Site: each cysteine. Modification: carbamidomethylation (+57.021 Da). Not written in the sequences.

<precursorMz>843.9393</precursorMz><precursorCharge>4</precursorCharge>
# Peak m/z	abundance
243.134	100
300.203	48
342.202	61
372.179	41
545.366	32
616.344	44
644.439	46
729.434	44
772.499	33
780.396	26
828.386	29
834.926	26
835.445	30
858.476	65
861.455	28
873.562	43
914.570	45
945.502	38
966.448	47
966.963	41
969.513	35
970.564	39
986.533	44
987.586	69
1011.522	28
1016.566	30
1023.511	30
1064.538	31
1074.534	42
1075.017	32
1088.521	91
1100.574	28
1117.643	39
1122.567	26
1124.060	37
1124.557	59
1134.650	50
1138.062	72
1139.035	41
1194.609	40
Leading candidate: IEEFLSSFEEKIENLTEEAFNTQVTALIK, 0.90
Modified residues: none
Calculated mass: 3371.7024 Da
Error: +7.6 ppm
Matched intensity: 26%
Source protein: Nardilysin (NRDC, O43847)
Organism: Homo sapiens
Stretches of unproven order: I1-E2, F4-A19, N21-T22, T25-K29
Peak labels:
| m/z | ion |
|---|---|
| 545.366 | y(5)+ |
| 644.439 | y(6)+ |
| 772.499 | y(7)+ |
| 987.586 | y(9)+ |
| 1134.650 | y(10)+ |
| 243.134 | b(2)+ |
| 372.179 | b(3)+ |
| 970.564 | y(9)-NH3+ |
| 1117.643 | y(10)-NH3+ |

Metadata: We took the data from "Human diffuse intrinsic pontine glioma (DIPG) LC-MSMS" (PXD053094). The specimen is from Homo sapiens. Sample details: material: anti-Flag immunoprecipitate from whole-cell lysate; extract: Flag affinity pull-down, SDS-PAGE gel bands. The protein sample was treated with trypsin for digestion. Recorded with HCD fragmentation (instrument: Q Exactive HF).